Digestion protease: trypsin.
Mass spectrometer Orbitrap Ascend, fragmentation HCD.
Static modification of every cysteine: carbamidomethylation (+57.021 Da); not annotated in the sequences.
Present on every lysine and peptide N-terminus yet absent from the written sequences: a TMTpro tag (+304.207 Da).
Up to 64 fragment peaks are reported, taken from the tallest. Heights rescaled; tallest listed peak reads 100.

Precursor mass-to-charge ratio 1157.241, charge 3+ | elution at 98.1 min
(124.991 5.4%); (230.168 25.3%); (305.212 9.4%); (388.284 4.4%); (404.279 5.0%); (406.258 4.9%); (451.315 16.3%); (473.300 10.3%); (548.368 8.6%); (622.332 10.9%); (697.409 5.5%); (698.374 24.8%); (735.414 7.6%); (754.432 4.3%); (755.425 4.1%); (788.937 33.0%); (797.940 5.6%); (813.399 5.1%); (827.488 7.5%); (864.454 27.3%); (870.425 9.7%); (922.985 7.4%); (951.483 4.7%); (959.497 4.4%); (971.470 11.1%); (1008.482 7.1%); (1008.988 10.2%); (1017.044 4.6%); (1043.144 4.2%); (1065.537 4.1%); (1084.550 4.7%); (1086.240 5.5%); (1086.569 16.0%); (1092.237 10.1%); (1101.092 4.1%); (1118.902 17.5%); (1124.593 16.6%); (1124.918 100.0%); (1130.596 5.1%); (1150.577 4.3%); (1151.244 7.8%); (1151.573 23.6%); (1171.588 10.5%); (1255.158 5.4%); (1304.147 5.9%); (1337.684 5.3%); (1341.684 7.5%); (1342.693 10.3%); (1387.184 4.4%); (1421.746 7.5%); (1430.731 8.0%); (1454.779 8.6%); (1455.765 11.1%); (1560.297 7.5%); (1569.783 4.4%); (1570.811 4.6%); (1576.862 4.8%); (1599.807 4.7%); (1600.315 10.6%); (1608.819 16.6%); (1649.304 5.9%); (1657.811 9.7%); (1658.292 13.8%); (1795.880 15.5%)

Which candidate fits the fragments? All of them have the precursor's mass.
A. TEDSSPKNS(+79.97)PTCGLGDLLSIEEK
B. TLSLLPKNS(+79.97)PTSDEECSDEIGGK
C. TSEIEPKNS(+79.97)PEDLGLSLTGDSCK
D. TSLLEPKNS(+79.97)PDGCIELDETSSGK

Selected: C, TSEIEPKNS(+79.97)PEDLGLSLTGDSCK.

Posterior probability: 99%
Ion assignments:
y_1 +K	451.315
y_3 +SC	698.374
y_4 +D	813.399
y_5 +G	870.425
y_6 +T	971.470
y_7 +L	1084.550
y_8 +S	1171.588
y_10 +GL	1341.684
y_11 +L	1454.779
y_12 +D	1569.783
y_14 +PE	1795.880
b_1 +T	406.258
b_3 +SE	622.332
b_4 +I	735.414
b_5 +E	864.454
b_7^2 +PK	697.409
b_8^2 +N	754.432
b_12^2	1008.482
b_9-H3PO4	1576.862
b_9-NH3	1657.811
b_9-H3PO4^2	788.937
b_12-H3PO4^2	959.497
b_15-H3PO4^2	1101.092
b_20-H3PO4^2	1337.684
parent-H3PO4^3	1124.593
parent-H2O^3	1151.244
parent-NH3^3	1151.573
whole tag	305.212
b_12^2+i	1008.988
y_10+i	1342.693